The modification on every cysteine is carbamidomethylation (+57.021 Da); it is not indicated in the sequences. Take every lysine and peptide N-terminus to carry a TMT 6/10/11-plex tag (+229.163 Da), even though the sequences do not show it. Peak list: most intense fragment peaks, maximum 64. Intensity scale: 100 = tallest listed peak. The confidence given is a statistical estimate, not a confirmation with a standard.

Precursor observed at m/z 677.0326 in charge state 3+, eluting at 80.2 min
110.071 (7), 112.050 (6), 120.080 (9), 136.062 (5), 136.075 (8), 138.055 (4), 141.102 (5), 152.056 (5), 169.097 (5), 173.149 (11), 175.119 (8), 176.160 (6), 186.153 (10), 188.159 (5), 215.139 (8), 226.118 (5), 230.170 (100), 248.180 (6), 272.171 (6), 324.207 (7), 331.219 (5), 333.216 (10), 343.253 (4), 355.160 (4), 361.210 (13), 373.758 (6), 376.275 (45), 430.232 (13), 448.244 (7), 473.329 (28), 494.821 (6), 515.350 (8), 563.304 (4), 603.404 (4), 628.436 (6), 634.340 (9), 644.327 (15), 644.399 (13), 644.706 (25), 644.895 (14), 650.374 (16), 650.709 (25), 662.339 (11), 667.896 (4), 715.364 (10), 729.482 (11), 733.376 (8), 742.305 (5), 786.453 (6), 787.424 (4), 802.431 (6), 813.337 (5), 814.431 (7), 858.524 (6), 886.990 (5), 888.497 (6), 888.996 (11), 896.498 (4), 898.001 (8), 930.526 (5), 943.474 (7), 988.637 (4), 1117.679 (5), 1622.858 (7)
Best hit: MS(ph)VDAVEIETLRK [confident, 99%]
PTMs: phosphorylation on S2
Calculated mass: 2028.0732 Da
Precursor mass error: +1.4 ppm
Backbone bonds with an ion: 7 of 12
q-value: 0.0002
From protein: General transcription factor II-I (GTF2I, P78347)
Protein positions: 102-114
Protein's organism: Homo sapiens
Precursor neutral mass: 2028.076 Da
Order not fixed by the main ion series: S2-D4, I8-E9, T10-R12
Labelled peaks: intact tag at 230.170 | y1 at 376.275 | b4-H3PO4 at 644.327 | y9^2 13C at 644.895 | b2-H3PO4 at 430.232 | b1 at 361.210 | y9^2 at 644.399 | y4-NH3 at 729.482 | a1 at 333.216 | b5-H3PO4 at 715.364 | y2-NH3 at 515.350 | b7-H3PO4 at 943.474 | b6-H3PO4 at 814.431 | y6^2 at 494.821 | y5-NH3 at 858.524 | y4^2 at 373.758 | y3-NH3 at 628.436 | y7 at 1117.679 | b4 at 742.305 | b5 at 813.337 | y6 at 988.637

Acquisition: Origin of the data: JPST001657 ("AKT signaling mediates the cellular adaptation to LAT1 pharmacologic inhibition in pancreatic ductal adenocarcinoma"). The sample is from Homo sapiens. The proteins were cleaved with trypsin. Measurements were performed with Q Exactive as the instrument.